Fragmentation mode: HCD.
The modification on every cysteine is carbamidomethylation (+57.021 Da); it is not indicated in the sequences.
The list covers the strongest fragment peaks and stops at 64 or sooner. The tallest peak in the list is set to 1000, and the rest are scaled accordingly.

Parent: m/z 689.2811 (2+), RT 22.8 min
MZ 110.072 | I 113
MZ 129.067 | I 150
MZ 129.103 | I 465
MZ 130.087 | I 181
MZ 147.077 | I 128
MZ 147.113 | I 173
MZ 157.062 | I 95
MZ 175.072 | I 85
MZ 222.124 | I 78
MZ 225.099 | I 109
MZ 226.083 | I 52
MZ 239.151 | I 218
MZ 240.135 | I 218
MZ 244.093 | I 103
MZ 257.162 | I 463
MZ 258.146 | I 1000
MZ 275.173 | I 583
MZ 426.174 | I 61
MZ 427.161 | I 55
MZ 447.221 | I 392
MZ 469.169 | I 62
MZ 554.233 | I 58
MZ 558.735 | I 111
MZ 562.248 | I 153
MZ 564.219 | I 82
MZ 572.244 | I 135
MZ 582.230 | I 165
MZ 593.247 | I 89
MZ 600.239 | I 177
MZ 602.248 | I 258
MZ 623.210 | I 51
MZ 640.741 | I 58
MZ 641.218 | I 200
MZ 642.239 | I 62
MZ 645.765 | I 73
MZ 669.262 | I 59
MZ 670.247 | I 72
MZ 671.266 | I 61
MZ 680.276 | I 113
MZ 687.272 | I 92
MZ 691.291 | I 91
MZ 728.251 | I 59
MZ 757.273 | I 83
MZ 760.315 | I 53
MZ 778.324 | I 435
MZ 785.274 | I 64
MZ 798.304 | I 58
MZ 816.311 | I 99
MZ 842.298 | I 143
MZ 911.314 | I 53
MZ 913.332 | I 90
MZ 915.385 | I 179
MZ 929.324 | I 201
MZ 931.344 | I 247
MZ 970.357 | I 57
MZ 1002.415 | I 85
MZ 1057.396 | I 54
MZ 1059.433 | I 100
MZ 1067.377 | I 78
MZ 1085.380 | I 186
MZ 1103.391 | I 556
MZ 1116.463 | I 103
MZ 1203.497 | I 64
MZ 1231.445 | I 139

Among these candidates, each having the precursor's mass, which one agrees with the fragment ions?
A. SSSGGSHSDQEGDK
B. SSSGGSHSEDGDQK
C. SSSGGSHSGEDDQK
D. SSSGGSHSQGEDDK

Choose B, SSSGGSHSEDGDQK.

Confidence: near certain, 99%
Peaks accounted for: 110.072 = imm H, 129.103 = y1-18, 130.087 = y1-17, 147.077 = a2, 147.113 = y1, 157.062 = b2-18, 175.072 = b2, 225.099 = internal SH, 244.093 = b3-18, 257.162 = y2-18, 258.146 = y2-17, 275.173 = y2, 447.221 = y4, 469.169 = internal HSED, 558.735 = y11^2, 562.248 = y5, 572.244 = a7, 582.230 = b7-18, 593.247 = y12-18^2, 600.239 = b7, 602.248 = y12^2, 645.765 = y13^2, 669.262 = b8-18, 680.276 = p-18^2, 687.272 = b8, 691.291 = y6, 760.315 = y7-18, 778.324 = y7, 798.304 = b9-18, 816.311 = b9, 913.332 = b10-18, 915.385 = y8, 931.344 = b10, 970.357 = b11-18, 1002.415 = y9, 1059.433 = y10, 1085.380 = b12-18, 1103.391 = b12, 1116.463 = y11, 1203.497 = y12, 1231.445 = b13